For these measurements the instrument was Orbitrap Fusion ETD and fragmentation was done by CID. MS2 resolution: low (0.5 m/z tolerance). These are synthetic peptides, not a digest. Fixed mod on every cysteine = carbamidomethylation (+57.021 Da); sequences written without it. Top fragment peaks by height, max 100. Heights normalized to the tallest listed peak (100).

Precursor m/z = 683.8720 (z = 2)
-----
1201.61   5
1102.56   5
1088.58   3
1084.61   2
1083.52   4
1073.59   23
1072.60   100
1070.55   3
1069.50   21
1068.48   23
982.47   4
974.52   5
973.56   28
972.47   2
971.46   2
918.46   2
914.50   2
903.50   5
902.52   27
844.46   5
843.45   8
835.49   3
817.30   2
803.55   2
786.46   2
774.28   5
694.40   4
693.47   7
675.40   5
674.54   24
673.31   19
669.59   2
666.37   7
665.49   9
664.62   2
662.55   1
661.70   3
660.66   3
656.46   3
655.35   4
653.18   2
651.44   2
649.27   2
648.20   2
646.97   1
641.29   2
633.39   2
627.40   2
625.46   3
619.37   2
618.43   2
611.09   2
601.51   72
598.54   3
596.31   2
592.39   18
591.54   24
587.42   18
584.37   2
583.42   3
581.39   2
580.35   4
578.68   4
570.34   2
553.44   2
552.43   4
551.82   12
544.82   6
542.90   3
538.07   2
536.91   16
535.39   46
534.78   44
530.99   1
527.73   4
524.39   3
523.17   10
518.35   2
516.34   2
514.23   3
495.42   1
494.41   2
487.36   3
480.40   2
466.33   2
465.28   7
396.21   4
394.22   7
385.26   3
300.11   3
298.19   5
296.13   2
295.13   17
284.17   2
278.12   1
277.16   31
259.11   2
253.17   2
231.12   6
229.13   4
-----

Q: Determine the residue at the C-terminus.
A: It is phenylalanine (F).

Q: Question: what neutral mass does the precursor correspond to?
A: Neutral mass: 1365.729 Da; formula: (m/z − 1.00728) × 2.

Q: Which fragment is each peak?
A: 295.13 = y2, 394.22 = y3, 465.28 = y4, 835.49 = y7, 982.47 = y8, 1083.52 = y9, 655.35 = y11^2+, 385.26 = b4, 902.52 = b8, 973.56 = b9, 1072.60 = b10, 536.91 = b10^2+, 1201.61 = b11, 601.51 = b11^2+, 277.16 = y2-H2O, 514.23 = b5-H2O, 786.46 = b7-NH3, 466.33 = y4 isotope, 903.50 = b8 isotope, 974.52 = b9 isotope, 1073.59 = b10 isotope, 1084.61 = y9 isotope

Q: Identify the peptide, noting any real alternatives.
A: GLLTFRDVAVEF (prob. 0.99)

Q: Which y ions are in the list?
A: y2, y3, y4, y7, y8, y9 and y11.